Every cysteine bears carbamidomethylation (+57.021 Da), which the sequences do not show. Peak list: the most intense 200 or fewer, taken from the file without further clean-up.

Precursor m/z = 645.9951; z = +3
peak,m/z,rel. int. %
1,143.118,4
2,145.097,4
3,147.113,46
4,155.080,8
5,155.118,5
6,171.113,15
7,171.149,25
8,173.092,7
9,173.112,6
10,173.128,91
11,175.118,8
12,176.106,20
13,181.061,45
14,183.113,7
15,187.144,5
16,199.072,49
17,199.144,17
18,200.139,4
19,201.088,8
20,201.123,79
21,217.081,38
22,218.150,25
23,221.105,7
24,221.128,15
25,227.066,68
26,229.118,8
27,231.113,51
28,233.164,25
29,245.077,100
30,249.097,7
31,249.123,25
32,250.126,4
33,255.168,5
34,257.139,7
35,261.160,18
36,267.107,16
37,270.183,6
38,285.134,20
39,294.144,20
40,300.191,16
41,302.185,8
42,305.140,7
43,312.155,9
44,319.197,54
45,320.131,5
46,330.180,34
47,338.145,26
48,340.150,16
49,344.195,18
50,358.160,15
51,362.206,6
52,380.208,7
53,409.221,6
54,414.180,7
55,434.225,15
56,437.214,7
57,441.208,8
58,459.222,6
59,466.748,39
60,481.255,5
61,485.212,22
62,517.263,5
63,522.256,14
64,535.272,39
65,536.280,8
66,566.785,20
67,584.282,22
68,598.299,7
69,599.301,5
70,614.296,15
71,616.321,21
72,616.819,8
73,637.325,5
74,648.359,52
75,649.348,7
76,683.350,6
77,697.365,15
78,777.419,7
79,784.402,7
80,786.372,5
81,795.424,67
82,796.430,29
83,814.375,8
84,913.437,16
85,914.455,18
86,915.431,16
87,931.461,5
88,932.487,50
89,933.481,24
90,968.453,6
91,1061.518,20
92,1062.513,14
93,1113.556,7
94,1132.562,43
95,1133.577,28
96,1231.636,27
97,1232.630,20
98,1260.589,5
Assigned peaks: 147.113 (y1 +K) | 218.150 (y2 +A) | 319.197 (y3 +T) | 434.225 (y4 +D) | 535.272 (y5 +T) | 648.359 (y6 +I) | 795.424 (y7 +F) | 932.487 (y8 +H) | 466.748 (y8 2+) | 1061.518 (y9 +E) | 1132.562 (y10 +A) | 566.785 (y10 2+) | 1231.636 (y11 +V) | 616.321 (y11 2+) | 245.077 (b2 +ED) | 358.160 (b3 +L) | 200.139 (y2-H2O) | 201.123 (y2-NH3) | 517.263 (y5-H2O) | 777.419 (y7-H2O) | 522.256 (y9-H2O 2+) | 227.066 (b2-H2O) | 340.150 (b3-H2O) | 217.081 (a2) | 143.118 (internal VA-CO) | 145.097 (internal TA-CO) | 155.080 (internal TA-H2O) | 171.113 (internal VA) | 171.149 (internal VV-CO) | 173.092 (internal TA) | 199.144 (internal VV) | 201.088 (internal AE) | 221.128 (internal FT-CO) | 229.118 (internal DL) | 231.113 (internal FT-H2O) | 233.164 (internal LF-CO) | 249.097 (internal EH-H2O) | 249.123 (internal FT) | 257.139 (internal HF-CO) | 261.160 (internal LF) | 267.107 (internal EH) | 270.183 (internal VVA) | 285.134 (internal HF) | 300.191 (internal TVV) | 338.145 (internal AEH) | 344.195 (internal LFT-H2O) | 362.206 (internal LFT) | 414.180 (internal EHF) | 437.214 (internal VAEH) | 485.212 (internal AEHF) | 250.126 (internal FT isotope) | 536.280 (y5 isotope) | 616.819 (y11 2+ isotope) | 796.430 (y7 isotope) | 1062.513 (y9 isotope) | 1232.630 (y11 isotope)
Peptide matches: {"EDLFTVVAEHFITDTAK": "toss-up, 50%", "EDLFTVVAEHFLTDTAK": "toss-up, 50%"}

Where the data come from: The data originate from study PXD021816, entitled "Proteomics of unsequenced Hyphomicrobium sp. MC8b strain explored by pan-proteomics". Sample origin: Hyphomicrobium sp. MC8b. Differential label-free shotgun proteomics of the unsequenced dichloromethane-degrading bacterium Hyphomicrobium sp. MC8b grown with dichloromethane or methanol as sole carbon source (five biological replicates each in the study), searched against a pan-proteome database of 13 Hyphomicrobium genomes. The aim was to identify proteins needed for dichloromethane degradation, notably the DcmA dehalogenase. Sample details: strain: MC8b; material: cells; medium: mineral minimal medium; time: exponential phase; genome: PRJEB40967. The enzyme used for digestion was trypsin. The instrument in this experiment was Q Exactive HF.